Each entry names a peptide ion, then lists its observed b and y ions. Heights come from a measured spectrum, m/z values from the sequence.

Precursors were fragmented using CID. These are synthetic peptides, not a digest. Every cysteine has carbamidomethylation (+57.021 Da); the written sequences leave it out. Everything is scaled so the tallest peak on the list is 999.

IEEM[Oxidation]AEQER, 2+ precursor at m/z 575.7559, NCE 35
175.119 | 44 [y1]; 243.134 | 350 [b2]; 281.135 | 1 [y4++]; 304.162 | 184 [y2]; 316.654 | 1 [y5++];
372.177 | 106 [b3]; 390.171 | 22 [y6++]; 432.220 | 371 [y3]; 454.693 | 458 [y7++]; 519.212 | 291 [b4];
519.214 | 291 [y8++]; 561.263 | 333 [y4]; 590.249 | 66 [b5]; 632.300 | 449 [y5]; 719.292 | 134 [b6];
779.335 | 328 [y6]; 847.350 | 99 [b7]; 908.378 | 999 [y7]; 976.393 | 92 [b8]; 1037.420 | 100 [y8]

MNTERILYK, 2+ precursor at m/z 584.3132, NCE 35
246.091 | 59 [b2]; 310.176 | 371 [y2]; 316.645 | 8 [b5++]; 347.138 | 25 [b3]; 373.187 | 14 [b6++];
411.248 | 1 [y6++]; 423.260 | 98 [y3]; 461.771 | 82 [y7++]; 476.181 | 22 [b4]; 511.260 | 25 [b8++];
518.793 | 122 [y8++]; 536.344 | 46 [y4]; 632.282 | 99 [b5]; 692.445 | 161 [y5]; 745.366 | 174 [b6];
821.488 | 79 [y6]; 858.450 | 999 [b7]; 922.536 | 249 [y7]; 1021.514 | 753 [b8]; 1036.579 | 95 [y8]

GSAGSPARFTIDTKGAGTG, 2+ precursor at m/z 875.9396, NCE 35
273.119 | 2 [b4]; 360.151 | 19 [b5]; 362.167 | 29 [y5]; 410.214 | 8 [y9++]; 416.209 | 18 [b9++];
457.204 | 18 [b6]; 460.738 | 5 [y10++]; 466.733 | 2 [b10++]; 490.262 | 38 [y6]; 523.275 | 16 [b11++];
528.241 | 17 [b7]; 534.272 | 21 [y11++]; 591.310 | 444 [y7]; 612.323 | 29 [y12++]; 631.312 | 34 [b13++];
684.342 | 76 [b8]; 695.360 | 91 [b14++]; 696.367 | 100 [y14++]; 706.337 | 144 [y8]; 723.870 | 150 [b15++];
759.389 | 296 [b16++]; 768.394 | 70 [y16++]; 819.421 | 72 [y9]; 831.411 | 129 [b9]; 838.424 | 272 [b18++];
847.429 | 52 [y18++]; 920.468 | 33 [y10]; 932.458 | 82 [b10]; 1045.542 | 365 [b11]; 1067.537 | 17 [y11];
1160.569 | 999 [b12]; 1223.638 | 16 [y12]; 1261.617 | 204 [b13]; 1294.675 | 2 [y13]; 1389.712 | 172 [b14];
1391.728 | 51 [y14]; 1446.734 | 12 [b15]; 1478.760 | 4 [y15]; 1517.771 | 2 [b16]; 1535.781 | 2 [y16];
1606.818 | 2 [y17]

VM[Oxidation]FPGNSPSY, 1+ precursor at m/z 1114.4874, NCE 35
366.166 | 14 [y3]; 394.180 | 20 [b3]; 453.198 | 22 [y4]; 491.232 | 3 [b4]; 548.254 | 11 [b5];
567.241 | 8 [y5]; 624.262 | 3 [y6]; 662.297 | 89 [b6]; 721.315 | 999 [y7]; 749.329 | 342 [b7];
846.381 | 13 [b8]; 868.384 | 566 [y8]; 933.413 | 70 [b9]; 1015.419 | 18 [y9]

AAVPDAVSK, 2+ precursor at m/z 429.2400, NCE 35
143.081 | 41 [b2]; 147.113 | 1 [y1]; 234.145 | 6 [y2]; 242.150 | 261 [b3]; 308.669 | 52 [y6++];
333.213 | 2 [y3]; 339.203 | 2 [b4]; 358.203 | 342 [y7++]; 393.721 | 4 [y8++]; 404.250 | 7 [y4];
454.230 | 2 [b5]; 519.277 | 6 [y5]; 525.267 | 3 [b6]; 616.330 | 999 [y6]; 624.335 | 8 [b7];
711.367 | 3 [b8]; 715.398 | 108 [y7]; 786.436 | 3 [y8]

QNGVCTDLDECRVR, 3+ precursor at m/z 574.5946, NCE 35
175.119 | 13 [y1]; 215.648 | 2 [y3++]; 243.109 | 11 [b2]; 274.187 | 15 [y2]; 295.663 | 39 [y4++];
300.130 | 7 [b3]; 360.185 | 67 [y5++]; 399.199 | 16 [b4]; 417.698 | 24 [y6++]; 474.240 | 198 [y7++];
531.753 | 104 [y8++]; 559.229 | 60 [b5]; 582.277 | 270 [y9++]; 590.319 | 1 [y4]; 662.293 | 999 [y10++];
711.827 | 31 [y11++]; 719.362 | 3 [y5]; 740.338 | 286 [y12++]; 774.333 | 3 [b13++]; 775.304 | 17 [b7];
797.359 | 40 [y13++]; 834.389 | 18 [y6]; 888.388 | 9 [b8]; 1003.415 | 4 [b9]; 1132.458 | 1 [b10]

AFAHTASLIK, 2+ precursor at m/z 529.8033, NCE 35
219.113 | 172 [b2]; 260.197 | 79 [y2]; 266.179 | 1 [y5++]; 290.150 | 65 [b3]; 373.281 | 31 [y3];
385.232 | 715 [y7++]; 400.208 | 30 [b8++]; 420.751 | 999 [y8++]; 427.209 | 204 [b4]; 456.751 | 11 [b9++];
460.313 | 89 [y4]; 494.285 | 358 [y9++]; 531.350 | 1 [y5]; 599.294 | 64 [b6]; 632.398 | 697 [y6];
686.326 | 40 [b7]; 769.457 | 488 [y7]; 799.410 | 233 [b8]; 840.494 | 500 [y8]; 912.494 | 428 [b9];
987.562 | 7 [y9]

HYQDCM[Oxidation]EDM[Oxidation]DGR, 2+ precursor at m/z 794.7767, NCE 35
232.140 | 266 [y2]; 301.130 | 318 [b2]; 347.167 | 43 [y3]; 429.188 | 47 [b3]; 494.203 | 406 [y4];
544.215 | 879 [b4]; 609.230 | 173 [y5]; 704.246 | 214 [b5]; 726.247 | 393 [y11++]; 738.272 | 194 [y6];
885.308 | 34 [y7]; 980.324 | 310 [b7]; 1045.338 | 999 [y8]; 1160.365 | 592 [y9]; 1242.386 | 133 [b9];
1288.424 | 560 [y10]; 1357.413 | 372 [b10]; 1451.487 | 336 [y11]

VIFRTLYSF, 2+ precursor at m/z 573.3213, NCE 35
166.086 | 80 [y1]; 213.160 | 174 [b2]; 253.118 | 537 [y2]; 360.228 | 17 [b3]; 365.734 | 9 [b6++];
416.182 | 594 [y3]; 447.266 | 66 [b7++]; 467.245 | 32 [y7++]; 490.782 | 311 [b8++]; 516.329 | 101 [b4];
523.787 | 19 [y8++]; 529.266 | 59 [y4]; 617.377 | 44 [b5]; 630.313 | 53 [y5]; 730.461 | 999 [b6];
786.414 | 52 [y6]; 893.524 | 964 [b7]; 933.483 | 713 [y7]; 980.556 | 389 [b8]; 1046.567 | 12 [y8]

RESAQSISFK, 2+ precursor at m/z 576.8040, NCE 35
286.151 | 59 [b2]; 291.168 | 2 [y5++]; 294.181 | 340 [y2]; 330.159 | 33 [b6++]; 355.198 | 22 [y6++];
373.183 | 12 [b3]; 381.213 | 755 [y3]; 386.701 | 6 [b7++]; 430.217 | 131 [b8++]; 444.220 | 88 [b4];
494.297 | 142 [y4]; 498.753 | 5 [y9++]; 503.751 | 15 [b9++]; 572.279 | 158 [b5]; 581.329 | 17 [y5];
659.311 | 347 [b6]; 709.388 | 30 [y6]; 772.395 | 999 [b7]; 780.425 | 26 [y7]; 859.427 | 989 [b8];
867.457 | 85 [y8]; 996.500 | 118 [y9]; 1006.495 | 816 [b9]